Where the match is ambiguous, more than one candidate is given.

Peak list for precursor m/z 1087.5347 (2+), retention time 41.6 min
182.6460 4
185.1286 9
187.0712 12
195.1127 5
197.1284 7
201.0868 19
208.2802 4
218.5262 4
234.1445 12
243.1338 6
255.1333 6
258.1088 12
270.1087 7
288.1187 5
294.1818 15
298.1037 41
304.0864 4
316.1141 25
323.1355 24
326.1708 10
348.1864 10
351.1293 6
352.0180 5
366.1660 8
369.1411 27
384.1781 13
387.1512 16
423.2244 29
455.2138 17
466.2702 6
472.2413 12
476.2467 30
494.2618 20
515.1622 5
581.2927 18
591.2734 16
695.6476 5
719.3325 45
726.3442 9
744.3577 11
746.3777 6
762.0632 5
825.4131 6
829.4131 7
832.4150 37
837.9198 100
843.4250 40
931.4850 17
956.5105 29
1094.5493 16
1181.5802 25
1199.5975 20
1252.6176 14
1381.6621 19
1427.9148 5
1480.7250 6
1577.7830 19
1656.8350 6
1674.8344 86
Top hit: EGEALPPVEASYVIGADGANSK - 99%
PTMs: none
Molecular formula: C94H148N24O35
Calculated mass: 2173.0539 Da
Precursor error: +0.4 ppm
Matched intensity: 73%
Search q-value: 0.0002
From protein: Geranylgeranyl diphosphate reductase (bchP, Q8KAB0)
Position in protein: 132-153
Precursor neutral mass: 2173.055 Da
What each peak is:
182.6460 4 none
185.1286 9 internal AL
187.0712 12 b2+
195.1127 5 internal PP
197.1284 7 internal PV
201.0868 19 internal EA
208.2802 4 none
218.5262 4 none
234.1445 12 y2+
243.1338 6 none
255.1333 6 none
258.1088 12 internal GEA
270.1087 7 none
288.1187 5 a3+
294.1818 15 internal PPV
298.1037 41 b3-H2O+
304.0864 4 none
316.1141 25 b3+
323.1355 24 none
326.1708 10 internal PVE
348.1864 10 y3+
351.1293 6 none
352.0180 5 none
366.1660 8 none
369.1411 27 b4-H2O+
384.1781 13 none
387.1512 16 b4+
423.2244 29 internal PPVE
455.2138 17 none
466.2702 6 none
472.2413 12 none
476.2467 30 y5+
494.2618 20 internal PPVEA
515.1622 5 none
581.2927 18 internal PPVEAS
591.2734 16 y6+
695.6476 5 none
719.3325 45 y8+
726.3442 9 none
744.3577 11 none
746.3777 6 none
762.0632 5 none
825.4131 6 none
829.4131 7 y17-NH3++
832.4150 37 y9+
837.9198 100 y17++
843.4250 40 none
931.4850 17 y10+
956.5105 29 none
1094.5493 16 y11+
1181.5802 25 y12+
1199.5975 20 none
1252.6176 14 y13+
1381.6621 19 y14+
1427.9148 5 none
1480.7250 6 y15+
1577.7830 19 y16+
1656.8350 6 y17-H2O+
1674.8344 86 y17+

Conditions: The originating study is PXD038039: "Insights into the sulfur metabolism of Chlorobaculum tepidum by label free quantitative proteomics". Organism(s): Chlorobaculum tepidum TLS. Sample details: material: extracellular sulfur globules; time: 40 hours post incubation. The proteins underwent trypsin digestion. Which fragmentation method? HCD.